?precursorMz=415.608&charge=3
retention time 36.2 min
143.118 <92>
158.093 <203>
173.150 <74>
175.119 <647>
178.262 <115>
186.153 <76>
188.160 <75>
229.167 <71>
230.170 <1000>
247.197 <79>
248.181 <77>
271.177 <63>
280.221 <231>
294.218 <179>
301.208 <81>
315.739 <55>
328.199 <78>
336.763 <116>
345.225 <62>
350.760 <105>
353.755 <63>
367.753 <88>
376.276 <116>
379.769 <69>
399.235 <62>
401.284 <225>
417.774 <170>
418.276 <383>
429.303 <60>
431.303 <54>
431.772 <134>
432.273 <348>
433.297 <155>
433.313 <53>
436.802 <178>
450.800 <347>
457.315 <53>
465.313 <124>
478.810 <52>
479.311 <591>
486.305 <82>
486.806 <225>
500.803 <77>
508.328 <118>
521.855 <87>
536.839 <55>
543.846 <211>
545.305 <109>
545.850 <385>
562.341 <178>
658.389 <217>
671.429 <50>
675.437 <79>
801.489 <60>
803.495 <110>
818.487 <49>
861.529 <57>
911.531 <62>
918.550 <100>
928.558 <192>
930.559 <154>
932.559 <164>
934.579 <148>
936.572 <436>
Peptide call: (tmt)-K(tmt)LEAGIR (confidence 99%)
Mods: a TMT 6/10/11-plex tag on the N-terminus and a TMT 6/10/11-plex tag on K1
Elemental formula: C50[13C]8H103N13[15N]2O14
Calculated monoisotopic mass: 1243.8018 Da
Explained intensity: 36%
Bond coverage: 5 of 6
Ions assigned:
175.12  y1
345.23  y3
545.31  y5
658.39  y6
294.22  b1 2+
350.76  b2 2+
450.80  b4 2+
479.31  b5 2+
158.09  y1-NH3
271.18  y2-NH3
328.20  y3-NH3
399.24  y4-NH3
230.17  cleaved tag

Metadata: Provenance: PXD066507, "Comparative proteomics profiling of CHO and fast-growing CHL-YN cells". The analysed material came from Cricetulus griseus. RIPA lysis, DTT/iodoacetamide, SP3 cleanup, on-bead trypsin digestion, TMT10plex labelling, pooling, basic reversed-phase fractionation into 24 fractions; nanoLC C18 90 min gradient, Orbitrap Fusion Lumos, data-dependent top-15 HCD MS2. Proteins were cut into peptides with trypsin. Fragmentation by HCD; spectra measured on Orbitrap Fusion Lumos.